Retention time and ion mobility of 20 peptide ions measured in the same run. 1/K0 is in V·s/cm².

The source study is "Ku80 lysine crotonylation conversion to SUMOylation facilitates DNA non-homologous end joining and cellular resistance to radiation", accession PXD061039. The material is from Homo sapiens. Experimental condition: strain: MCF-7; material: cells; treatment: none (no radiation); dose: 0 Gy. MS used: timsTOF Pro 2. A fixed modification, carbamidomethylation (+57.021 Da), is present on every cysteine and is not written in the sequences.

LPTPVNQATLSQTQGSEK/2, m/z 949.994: 26.6 min, 1/K0 1.132
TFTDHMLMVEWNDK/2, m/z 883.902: 52.1 min, 1/K0 1.120
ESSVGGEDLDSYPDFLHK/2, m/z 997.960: 45.5 min, 1/K0 1.168
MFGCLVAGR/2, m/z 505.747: 30.3 min, 1/K0 0.836
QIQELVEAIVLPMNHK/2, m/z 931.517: 70.6 min, 1/K0 1.200
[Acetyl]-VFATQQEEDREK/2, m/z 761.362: 15.3 min, 1/K0 1.024
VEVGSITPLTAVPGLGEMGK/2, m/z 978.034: 72.3 min, 1/K0 1.190
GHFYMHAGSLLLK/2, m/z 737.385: 28.6 min, 1/K0 1.051
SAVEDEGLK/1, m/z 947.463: 7.2 min, 1/K0 1.142
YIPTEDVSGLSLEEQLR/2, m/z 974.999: 58.0 min, 1/K0 1.157
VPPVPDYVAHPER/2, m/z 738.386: 24.1 min, 1/K0 1.050
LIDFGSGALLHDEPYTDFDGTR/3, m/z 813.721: 66.1 min, 1/K0 0.949
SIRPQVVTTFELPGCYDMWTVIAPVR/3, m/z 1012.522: 81.1 min, 1/K0 1.071
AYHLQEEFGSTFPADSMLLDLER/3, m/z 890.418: 77.3 min, 1/K0 1.007
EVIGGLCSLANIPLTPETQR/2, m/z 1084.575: 71.4 min, 1/K0 1.233
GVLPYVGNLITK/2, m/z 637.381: 60.9 min, 1/K0 0.966
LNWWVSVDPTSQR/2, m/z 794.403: 59.7 min, 1/K0 1.028
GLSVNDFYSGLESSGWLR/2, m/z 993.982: 79.1 min, 1/K0 1.164
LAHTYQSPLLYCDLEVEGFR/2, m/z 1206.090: 61.1 min, 1/K0 1.301
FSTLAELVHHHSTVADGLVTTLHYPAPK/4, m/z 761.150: 55.1 min, 1/K0 1.042